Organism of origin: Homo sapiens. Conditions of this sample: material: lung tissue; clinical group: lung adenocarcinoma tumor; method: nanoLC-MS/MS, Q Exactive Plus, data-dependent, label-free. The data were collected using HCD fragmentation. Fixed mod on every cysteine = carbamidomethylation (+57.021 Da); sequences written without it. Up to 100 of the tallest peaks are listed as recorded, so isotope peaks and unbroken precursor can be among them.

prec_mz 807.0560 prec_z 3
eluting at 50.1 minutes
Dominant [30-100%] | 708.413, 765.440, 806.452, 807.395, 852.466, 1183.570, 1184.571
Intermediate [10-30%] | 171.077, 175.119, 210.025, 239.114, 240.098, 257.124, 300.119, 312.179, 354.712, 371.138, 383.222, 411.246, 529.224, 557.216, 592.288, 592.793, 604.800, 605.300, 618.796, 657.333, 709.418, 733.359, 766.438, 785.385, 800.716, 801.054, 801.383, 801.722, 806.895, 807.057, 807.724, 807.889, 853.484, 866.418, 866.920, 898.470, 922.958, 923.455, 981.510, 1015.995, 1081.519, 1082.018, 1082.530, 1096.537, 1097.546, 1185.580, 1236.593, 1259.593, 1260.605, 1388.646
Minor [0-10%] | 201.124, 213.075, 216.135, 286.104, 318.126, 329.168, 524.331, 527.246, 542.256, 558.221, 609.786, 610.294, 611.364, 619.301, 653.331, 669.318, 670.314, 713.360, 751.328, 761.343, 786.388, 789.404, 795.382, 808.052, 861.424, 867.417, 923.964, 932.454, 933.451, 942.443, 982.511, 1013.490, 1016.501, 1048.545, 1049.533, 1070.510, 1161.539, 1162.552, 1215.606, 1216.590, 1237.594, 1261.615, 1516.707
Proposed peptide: QQMWISKQEYDESGPSIVHR via the M+1 peak (0.90)
Modified residues: none
Molecular formula: C105H160N30O34S
Intensity explained: 45%
Bond coverage: 17 of 19
Residues the ladder does not order: S6-K7
Annotation: y8 = 852.466, y7 = 765.440, y6 = 708.413, precursor-NH3+++ = 801.054, y10 = 1096.537, y15++ = 866.418, y9 = 981.510, b4-NH3 = 557.216, b2-NH3 = 240.098, precursor-NH3+++ 13C = 801.383, y1 = 175.119, b2 = 257.124, y15++ 13C = 866.920, y2 = 312.179, y3 = 411.246, y11 = 1259.593, y16++ = 922.958, y18++ 13C = 1082.018, y16++ 13C = 923.455, precursor-H2O+++ = 800.716, b3-NH3 = 371.138, y18++ = 1081.519, y10 13C = 1097.546, b2-H2O = 239.114, y6++ = 354.712, y12 = 1388.646, y7 13C = 766.438, precursor-NH3+++ 13C2 = 801.722, y7++ = 383.222, y11 13C = 1260.605, y6 13C = 709.418, y17++ = 1015.995, y17++ 13C = 1016.501, b5-H2O = 669.318, y9 13C = 982.511, y13 = 1516.707, y15++ 13C2 = 867.417, y4 = 524.331, y16++ 13C2 = 923.964, b4-NH3 13C = 558.221, y5 = 611.364, internal SK = 216.135, internal MW = 318.126, internal IS = 201.124, y11 13C2 = 1261.615, b8-NH3 = 1013.490